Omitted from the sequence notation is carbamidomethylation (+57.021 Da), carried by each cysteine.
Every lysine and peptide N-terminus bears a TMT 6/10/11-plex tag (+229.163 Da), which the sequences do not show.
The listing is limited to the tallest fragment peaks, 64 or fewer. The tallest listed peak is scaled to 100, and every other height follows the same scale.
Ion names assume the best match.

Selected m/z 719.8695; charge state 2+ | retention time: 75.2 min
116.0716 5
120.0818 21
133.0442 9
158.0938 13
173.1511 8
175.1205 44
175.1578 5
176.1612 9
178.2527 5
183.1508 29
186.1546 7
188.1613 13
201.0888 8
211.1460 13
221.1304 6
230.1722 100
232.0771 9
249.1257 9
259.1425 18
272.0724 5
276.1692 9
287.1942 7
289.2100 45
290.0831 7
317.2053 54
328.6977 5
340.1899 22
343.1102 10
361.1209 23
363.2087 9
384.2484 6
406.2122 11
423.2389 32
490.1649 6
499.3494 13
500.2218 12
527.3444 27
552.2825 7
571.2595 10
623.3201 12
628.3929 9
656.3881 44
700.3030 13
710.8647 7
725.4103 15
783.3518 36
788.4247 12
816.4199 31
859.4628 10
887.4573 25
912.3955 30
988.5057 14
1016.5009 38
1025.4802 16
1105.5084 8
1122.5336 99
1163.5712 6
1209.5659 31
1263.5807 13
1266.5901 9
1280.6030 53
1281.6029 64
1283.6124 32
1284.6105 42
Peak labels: 175.1205 y1 +R; 276.1692 y2 +T; 423.2389 y3 +F; 552.2825 y4 +E; 623.3201 y5 +A; 783.3518 y6 +C; 912.3955 y7 +E; 1025.4802 y8 +I; 1122.5336 y9 +P; 317.2053 b1 +S; 527.3444 b3 +PI; 656.3881 b4 +E; 816.4199 b5 +C; 887.4573 b6 +A; 1016.5009 b7 +E; 1163.5712 b8 +F; 158.0938 y1-NH3; 259.1425 y2-NH3; 406.2122 y3-NH3; 1105.5084 y9-NH3; 289.2100 a1; 499.3494 a3; 628.3929 a4; 788.4247 a5; 859.4628 a6; 988.5057 a7; 710.8647 p-H2O++; 183.1508 internal-PI-CO; 201.0888 internal-AE; 211.1460 internal-PI; 221.1304 internal-FT-CO; 232.0771 internal-CA; 249.1257 internal-FT; 272.0724 internal-EC-H2O; 290.0831 internal-EC; 340.1899 internal-PIE; 343.1102 internal-ECA-H2O; 361.1209 internal-ECA; 490.1649 internal-ECAE; 500.2218 internal-PIEC; 571.2595 internal-PIECA; 700.3030 internal-PIECAE; 120.0818 immonium F; 133.0442 immonium C(cam); 230.1722 intact tag
Top hit: SPIECAEFTR
Certainty: 99%
Modifications: only the fixed ones
Theoretical neutral mass: 1437.7125 Da
Precursor error: +8.3 ppm
Intensity explained: 74%
Backbone bonds with an ion: 9 of 9
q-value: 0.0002
Source protein: Peptidase M29 aminopeptidase II (Dhaf_2902, B8FYK2)

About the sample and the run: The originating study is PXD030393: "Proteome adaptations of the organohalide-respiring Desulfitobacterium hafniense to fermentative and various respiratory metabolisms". Organism(s): Desulfitobacterium hafniense DCB-2. Recorded for this sample: strain: DCB-2; material: cells; extract: OFF-Gel peptide fraction; fraction: 02. The protein sample was treated with trypsin for digestion. Spectra were recorded on Orbitrap Fusion Lumos using HCD fragmentation.